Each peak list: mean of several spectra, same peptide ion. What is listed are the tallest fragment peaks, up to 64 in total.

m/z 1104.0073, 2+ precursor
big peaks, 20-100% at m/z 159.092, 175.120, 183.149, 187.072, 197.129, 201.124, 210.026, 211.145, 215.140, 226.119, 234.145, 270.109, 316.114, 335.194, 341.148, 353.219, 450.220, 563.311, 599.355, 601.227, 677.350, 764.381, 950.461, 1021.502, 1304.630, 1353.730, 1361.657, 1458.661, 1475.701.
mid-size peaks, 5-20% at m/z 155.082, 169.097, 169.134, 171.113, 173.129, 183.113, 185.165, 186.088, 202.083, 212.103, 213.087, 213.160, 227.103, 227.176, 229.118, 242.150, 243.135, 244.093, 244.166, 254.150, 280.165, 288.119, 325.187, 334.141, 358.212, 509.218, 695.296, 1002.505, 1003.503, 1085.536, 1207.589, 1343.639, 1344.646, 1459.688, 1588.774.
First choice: GETAMT[Formyl]INGPWAWSNIDTSK
Probability: 99%
PTMs: formylation on T6 | Bonds covered: 15 of 19
Annotated peaks:
764.381: y7+
950.461: y8+
1361.657: y12+
601.227: b6-H2O+
1021.502: y9+
450.220: y4+
1475.701: y13+
1304.630: y11+
270.109: b3-H2O+
677.350: y6+
341.148: b4-H2O+
215.140: internal T[Formyl]I-CO
335.194: y3+
159.092: Imm-W
187.072: b2+
201.124: internal ID-CO
563.311: y5+
1458.661: y13-NH3+
234.145: y2+
288.119: b3+
1588.774: y14+
1459.688: y13-NH3+ M+1
243.135: internal T[Formyl]I
1207.589: y10+
229.118: internal ID
1003.503: y9-H2O+
1344.646: y12-H2O+ M+1
155.082: internal GP
202.083: internal SN
1343.639: y12-H2O+

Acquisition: Species sampled: Escherichia coli. Fragmentation | HCD.